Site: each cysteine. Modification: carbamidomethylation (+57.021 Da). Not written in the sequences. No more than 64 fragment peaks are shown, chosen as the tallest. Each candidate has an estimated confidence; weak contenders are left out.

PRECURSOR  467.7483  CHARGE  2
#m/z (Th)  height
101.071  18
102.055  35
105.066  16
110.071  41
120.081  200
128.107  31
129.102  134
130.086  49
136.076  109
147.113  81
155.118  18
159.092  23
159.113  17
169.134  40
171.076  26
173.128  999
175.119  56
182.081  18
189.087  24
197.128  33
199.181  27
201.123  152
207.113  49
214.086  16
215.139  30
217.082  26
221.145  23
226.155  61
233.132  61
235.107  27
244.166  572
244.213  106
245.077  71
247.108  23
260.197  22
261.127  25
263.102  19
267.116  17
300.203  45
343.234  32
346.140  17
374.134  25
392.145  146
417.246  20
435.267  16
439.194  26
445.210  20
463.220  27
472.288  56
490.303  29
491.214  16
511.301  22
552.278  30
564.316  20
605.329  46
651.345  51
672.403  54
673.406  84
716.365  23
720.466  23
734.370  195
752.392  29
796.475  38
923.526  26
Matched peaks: y1 147.113, y2 244.166, y3 343.234, y4 490.303, y5 605.329, y6 734.370, b2 201.123, y1-H2O 129.102, y1-NH3 130.086, y2-H2O 226.155, y4-H2O 472.288, y6-H2O 716.365, a2 173.128, int. VP-CO 169.134, int. VP 197.128, int. ED-CO 217.082, int. DF-CO 235.107, int. ED 245.077, int. DF 263.102, int. EDF-H2O 374.134, int. EDF 392.145, int. EDFV 491.214, immonium E 102.055, immonium F 120.081
Likeliest peptide: SIEDFVPK (99%)
PTMs: none; Molecular formula: C43H67N9O14; Matched intensity: 70%; Cleavages seen: 6 of 7; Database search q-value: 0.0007; Measured neutral mass: 933.482 Da

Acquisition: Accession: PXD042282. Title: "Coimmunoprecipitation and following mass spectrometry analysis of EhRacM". Derived from Entamoeba histolytica HM-1:IMSS. Sample details: strain: HM-1:IMSS; material: trophozoites; genotype: HA-EhRacM overexpression; treatment: DSP crosslinking; medium: BIS medium; extract: anti-HA co-immunoprecipitation eluate. Digested with trypsin. Spectra were acquired on Orbitrap Fusion Lumos.